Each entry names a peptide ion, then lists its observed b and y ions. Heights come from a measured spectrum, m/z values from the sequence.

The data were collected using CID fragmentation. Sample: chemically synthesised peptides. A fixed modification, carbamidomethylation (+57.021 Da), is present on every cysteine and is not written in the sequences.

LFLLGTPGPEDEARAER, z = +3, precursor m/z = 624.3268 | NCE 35
m/z 692.826 intensidad 1000 = y13++, m/z 805.910 intensidad 547 = y15++, m/z 749.368 intensidad 441 = y14++, m/z 613.792 intensidad 301 = y11++, m/z 374.244 intensidad 245 = b3, m/z 261.160 intensidad 177 = b2, m/z 487.328 intensidad 152 = b4, m/z 664.315 intensidad 148 = y12++
m/z 645.397 intensidad 68 = b6, m/z 375.199 intensidad 55 = y3, m/z 488.228 intensidad 54 = y8++, m/z 565.265 intensidad 49 = y10++, m/z 544.349 intensidad 36 = b5, m/z 879.444 intensidad 18 = y16++, m/z 536.755 intensidad 10 = y9++, m/z 799.471 intensidad 9 = b8
m/z 602.337 intensidad 9 = y5, m/z 301.672 intensidad 7 = y5++, m/z 742.450 intensidad 7 = b7, m/z 748.891 intensidad 7 = b14++, m/z 731.379 intensidad 6 = y6, m/z 848.931 intensidad 5 = b16++, m/z 366.193 intensidad 4 = y6++, m/z 423.707 intensidad 4 = y7++
m/z 531.300 intensidad 3 = y4, m/z 846.406 intensidad 2 = y7, m/z 896.524 intensidad 1 = b9, m/z 784.409 intensidad 1 = b15++, m/z 1269.636 intensidad 1 = b12, m/z 304.162 intensidad 1 = y2, m/z 1072.502 intensidad 1 = y9, m/z 1340.673 intensidad 1 = b13
m/z 266.154 intensidad 1 = y4++, m/z 188.103 intensidad 1 = y3++, m/z 1025.567 intensidad 1 = b10, m/z 175.119 intensidad 1 = y1, m/z 1140.594 intensidad 1 = b11, m/z 1226.576 intensidad 1 = y11, m/z 975.449 intensidad 1 = y8

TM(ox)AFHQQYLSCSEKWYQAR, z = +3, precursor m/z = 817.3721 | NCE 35
m/z 795.872 intensidad 1000 = y12++, m/z 800.332 intensidad 748 = b13++, m/z 723.357 intensidad 642 = y5, m/z 957.419 intensidad 469 = b15++, m/z 923.931 intensidad 288 = y14++, m/z 537.278 intensidad 288 = y4, m/z 860.372 intensidad 287 = b7, m/z 657.798 intensidad 262 = y10++
m/z 859.901 intensidad 253 = y13++, m/z 732.313 intensidad 248 = b6, m/z 1102.980 intensidad 245 = b17++, m/z 1065.994 intensidad 229 = y16++, m/z 714.340 intensidad 224 = y11++, m/z 426.230 intensidad 197 = y6++, m/z 851.452 intensidad 174 = y6, m/z 374.215 intensidad 168 = y3
m/z 614.282 intensidad 167 = y9++, m/z 604.255 intensidad 162 = b5, m/z 612.279 intensidad 143 = b10++, m/z 1314.590 intensidad 122 = y10, m/z 246.156 intensidad 117 = y2, m/z 467.196 intensidad 114 = b4, m/z 512.221 intensidad 114 = b8++, m/z 534.267 intensidad 111 = y8++
m/z 1067.527 intensidad 111 = y8, m/z 692.295 intensidad 87 = b11++, m/z 1136.519 intensidad 86 = b9, m/z 1223.551 intensidad 85 = b10, m/z 980.495 intensidad 81 = y7, m/z 568.763 intensidad 76 = b9++, m/z 1227.557 intensidad 76 = y9, m/z 864.379 intensidad 75 = b14++
m/z 1023.435 intensidad 74 = b8, m/z 1038.951 intensidad 57 = b16++, m/z 320.127 intensidad 46 = b3, m/z 249.090 intensidad 29 = b2, m/z 362.182 intensidad 29 = y5++, m/z 1599.657 intensidad 28 = b13, m/z 1427.674 intensidad 22 = y11, m/z 1470.614 intensidad 17 = b12
m/z 1383.582 intensidad 11 = b11

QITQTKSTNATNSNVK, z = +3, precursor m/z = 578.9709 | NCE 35
m/z 747.381 intensidad 1000 = y14++, m/z 561.299 intensidad 615 = y5, m/z 662.347 intensidad 296 = y6, m/z 632.828 intensidad 271 = y12++, m/z 733.384 intensidad 140 = y7, m/z 696.857 intensidad 124 = y13++, m/z 847.427 intensidad 82 = y8, m/z 447.256 intensidad 54 = y4
m/z 787.431 intensidad 53 = b7, m/z 688.344 intensidad 52 = b13++, m/z 474.741 intensidad 44 = y9++, m/z 424.217 intensidad 43 = y8++, m/z 242.150 intensidad 43 = b2, m/z 224.132 intensidad 40 = y4++, m/z 331.677 intensidad 38 = y6++, m/z 367.196 intensidad 33 = y7++
m/z 537.283 intensidad 29 = b10++, m/z 518.257 intensidad 28 = y10++, m/z 1035.506 intensidad 26 = y10, m/z 794.900 intensidad 22 = b15++, m/z 501.764 intensidad 21 = b9++, m/z 343.198 intensidad 21 = b3, m/z 803.923 intensidad 20 = y15++, m/z 471.256 intensidad 14 = b4
m/z 948.474 intensidad 14 = y9, m/z 246.181 intensidad 12 = y2, m/z 360.224 intensidad 9 = y3, m/z 444.743 intensidad 9 = b8++, m/z 281.153 intensidad 6 = y5++, m/z 745.366 intensidad 6 = b14++, m/z 700.399 intensidad 5 = b6, m/z 888.479 intensidad 4 = b8
m/z 394.219 intensidad 3 = b7++, m/z 1002.521 intensidad 2 = b9, m/z 1073.559 intensidad 1 = b10, m/z 1163.601 intensidad 1 = y11, m/z 350.703 intensidad 1 = b6++, m/z 1174.606 intensidad 1 = b11

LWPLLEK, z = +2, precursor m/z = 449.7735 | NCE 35
m/z 599.376 intensidad 1000 = y5, m/z 300.171 intensidad 546 = b2, m/z 300.192 intensidad 546 = y5++, m/z 393.231 intensidad 8 = y6++, m/z 785.456 intensidad 8 = y6, m/z 502.324 intensidad 3 = y4, m/z 752.434 intensidad 3 = b6, m/z 389.239 intensidad 2 = y3
m/z 623.392 intensidad 2 = b5, m/z 276.155 intensidad 2 = y2, m/z 397.223 intensidad 2 = b3, m/z 147.113 intensidad 1 = y1, m/z 510.307 intensidad 1 = b4

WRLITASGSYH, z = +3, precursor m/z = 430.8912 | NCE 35
m/z 550.226 intensidad 1000 = y5, m/z 463.194 intensidad 979 = y4, m/z 371.224 intensidad 650 = b6++, m/z 414.740 intensidad 633 = b7++, m/z 406.172 intensidad 578 = y3, m/z 335.705 intensidad 534 = b5++, m/z 275.616 intensidad 472 = y5++, m/z 569.356 intensidad 472 = b4
m/z 670.404 intensidad 399 = b5, m/z 311.135 intensidad 307 = y6++, m/z 741.441 intensidad 291 = b6, m/z 621.263 intensidad 250 = y6, m/z 285.182 intensidad 139 = b4++, m/z 456.272 intensidad 97 = b3, m/z 722.310 intensidad 95 = y7, m/z 443.251 intensidad 85 = b8++
m/z 343.188 intensidad 64 = b2, m/z 156.077 intensidad 59 = y1, m/z 319.140 intensidad 47 = y2, m/z 568.298 intensidad 27 = b10++, m/z 232.100 intensidad 25 = y4++, m/z 486.767 intensidad 20 = b9++, m/z 418.201 intensidad 17 = y8++, m/z 474.743 intensidad 15 = y9++
m/z 828.473 intensidad 12 = b7, m/z 228.640 intensidad 10 = b3++, m/z 203.590 intensidad 9 = y3++, m/z 160.074 intensidad 4 = y2++, m/z 835.394 intensidad 4 = y8, m/z 885.494 intensidad 1 = b8, m/z 172.097 intensidad 1 = b2++, m/z 972.526 intensidad 1 = b9
m/z 948.479 intensidad 1 = y9

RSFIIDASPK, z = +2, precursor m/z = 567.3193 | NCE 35
m/z 732.404 intensidad 1000 = b6, m/z 402.224 intensidad 426 = b7++, m/z 402.235 intensidad 426 = y4, m/z 890.473 intensidad 381 = b8, m/z 890.498 intensidad 381 = y8, m/z 244.140 intensidad 213 = b2, m/z 244.166 intensidad 213 = y2, m/z 803.441 intensidad 63 = b7
m/z 617.377 intensidad 48 = b5, m/z 331.198 intensidad 36 = y3, m/z 977.530 intensidad 32 = y9, m/z 517.262 intensidad 26 = y5, m/z 504.293 intensidad 24 = b4, m/z 630.346 intensidad 11 = y6, m/z 372.219 intensidad 9 = y7++, m/z 987.526 intensidad 8 = b9
m/z 494.267 intensidad 8 = b9++, m/z 743.430 intensidad 5 = y7, m/z 391.209 intensidad 5 = b3, m/z 445.740 intensidad 4 = b8++, m/z 445.753 intensidad 4 = y8++, m/z 315.676 intensidad 2 = y6++, m/z 309.192 intensidad 2 = b5++, m/z 489.269 intensidad 2 = y9++